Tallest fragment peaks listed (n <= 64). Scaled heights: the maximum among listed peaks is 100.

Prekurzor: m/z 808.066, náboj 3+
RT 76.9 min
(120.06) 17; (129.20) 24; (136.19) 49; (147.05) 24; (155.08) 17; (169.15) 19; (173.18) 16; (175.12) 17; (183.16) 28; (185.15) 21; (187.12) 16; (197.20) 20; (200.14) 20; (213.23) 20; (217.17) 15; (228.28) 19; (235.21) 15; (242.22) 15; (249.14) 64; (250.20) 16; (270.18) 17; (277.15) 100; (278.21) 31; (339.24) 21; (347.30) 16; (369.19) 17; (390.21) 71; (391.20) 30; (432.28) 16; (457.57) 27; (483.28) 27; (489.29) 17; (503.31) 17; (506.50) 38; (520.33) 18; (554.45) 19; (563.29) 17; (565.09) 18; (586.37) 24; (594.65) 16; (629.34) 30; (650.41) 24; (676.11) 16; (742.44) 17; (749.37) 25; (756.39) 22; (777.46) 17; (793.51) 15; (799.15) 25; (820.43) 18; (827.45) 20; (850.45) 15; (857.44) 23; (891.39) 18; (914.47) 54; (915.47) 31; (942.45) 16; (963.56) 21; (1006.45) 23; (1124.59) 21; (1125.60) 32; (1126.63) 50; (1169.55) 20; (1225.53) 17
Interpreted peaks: y1 175.12, y10(2+) 594.65, y16(3+) 629.34, b20(2+) 1124.59, b2-H2O 183.16, a2 173.18
Proposed sequence: AEAHEIDELNILHATM(+15.99)LAMQR - 0.25; alternatively AEAHEIDELNILHATMLAM(+15.99)QR - 0.10; alternatively AEAH(+15.99)EIDELNILHATMLAMQR - 0.05; alternatively something else - 0.60
These differ only in where the modification sits.

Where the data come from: Taxonomy: Salmonella phage SPN3US. Sample details: material: cells; medium: M9CA medium with glucose. The proteins were cleaved with trypsin. Measurements were performed with Orbitrap Fusion Lumos as the instrument. Expect fragment mass errors of up to 0.5 m/z.